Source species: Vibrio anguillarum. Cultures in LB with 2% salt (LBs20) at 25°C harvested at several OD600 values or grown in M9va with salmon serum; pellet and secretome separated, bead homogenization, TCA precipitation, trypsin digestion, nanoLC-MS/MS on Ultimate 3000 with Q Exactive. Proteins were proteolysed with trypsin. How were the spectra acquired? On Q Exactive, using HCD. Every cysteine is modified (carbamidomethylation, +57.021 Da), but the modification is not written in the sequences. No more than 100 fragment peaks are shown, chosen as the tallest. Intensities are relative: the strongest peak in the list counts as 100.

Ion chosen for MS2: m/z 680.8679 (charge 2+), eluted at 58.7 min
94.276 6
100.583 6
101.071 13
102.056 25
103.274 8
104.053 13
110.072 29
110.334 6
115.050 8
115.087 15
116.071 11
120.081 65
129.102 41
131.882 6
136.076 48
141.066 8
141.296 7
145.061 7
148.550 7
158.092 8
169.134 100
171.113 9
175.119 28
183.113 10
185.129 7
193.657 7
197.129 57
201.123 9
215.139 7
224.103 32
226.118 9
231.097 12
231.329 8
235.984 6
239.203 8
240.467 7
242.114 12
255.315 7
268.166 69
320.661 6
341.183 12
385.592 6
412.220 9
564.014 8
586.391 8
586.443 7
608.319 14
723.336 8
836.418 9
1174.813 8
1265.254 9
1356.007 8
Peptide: (+43.01)-TPVALLDFGASAR 90%
Modifications: carbamylation on the N-terminus
Formula: C60H97N17O19
Theoretical neutral mass: 1359.7147 Da
Precursor mass error: +4.8 ppm
Bond coverage: 7 of 12
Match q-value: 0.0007
Source protein: Phosphoribosylformylglycinamidine synthase (purL, A0AAW4AUM6)
Location: 702-714
Organism: Vibrio anguillarum
Measured neutral mass: 1359.721 Da
What each peak is: 175.119 (y1 +R), 608.319 (y6), 723.336 (y7 +D), 145.061 (b1 +(+43.01)-T), 242.114 (b2 +P), 341.183 (b3 +V), 412.220 (b4 +A), 158.092 (y1-NH3), 224.103 (b2-H2O), 268.166 (internal PVA), 120.081 (immonium F)